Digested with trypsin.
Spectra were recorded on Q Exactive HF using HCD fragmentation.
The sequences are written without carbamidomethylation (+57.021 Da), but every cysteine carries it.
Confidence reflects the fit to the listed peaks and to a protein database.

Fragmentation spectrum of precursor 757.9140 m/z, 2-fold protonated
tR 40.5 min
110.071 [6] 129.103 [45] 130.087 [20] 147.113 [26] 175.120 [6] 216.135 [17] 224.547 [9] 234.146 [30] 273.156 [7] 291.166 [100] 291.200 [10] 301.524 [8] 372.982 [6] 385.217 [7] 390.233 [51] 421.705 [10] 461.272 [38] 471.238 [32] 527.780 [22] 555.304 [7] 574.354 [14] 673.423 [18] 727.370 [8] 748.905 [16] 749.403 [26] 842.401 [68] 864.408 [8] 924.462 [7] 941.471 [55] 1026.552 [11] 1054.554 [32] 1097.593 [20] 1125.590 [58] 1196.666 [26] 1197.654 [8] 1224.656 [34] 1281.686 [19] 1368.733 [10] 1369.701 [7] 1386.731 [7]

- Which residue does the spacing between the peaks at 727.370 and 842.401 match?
  The residue matching the gap of 115.031 is aspartate (D), residue mass 115.027.

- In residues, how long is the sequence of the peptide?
  Number of residues: 14.

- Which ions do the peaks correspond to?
  y1 +K (147.113), y2 +S (234.146), y3 +G (291.166), y4 +V (390.233), y5 +A (461.272), y6 +L (574.354), y7 +V (673.423), b3 +RVE (385.217), b6 +NVE (727.370), b7 +D (842.401), b7++ (421.705), b8 +V (941.471), b8++ (471.238), b9 +L (1054.554), b9++ (527.780), b10 +A (1125.590), b11 +V (1224.656), b12 +G (1281.686), y1-H2O (129.103), y1-NH3 (130.087), y2-H2O (216.135), y3-H2O (273.156), a9 (1026.552), a10 (1097.593), a11 (1196.666), p-H2O++ (748.905), p-NH3++ (749.403)

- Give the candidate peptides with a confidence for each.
  RVENVEDVLAVGSK
P(correct): 99%
Other contenders: none found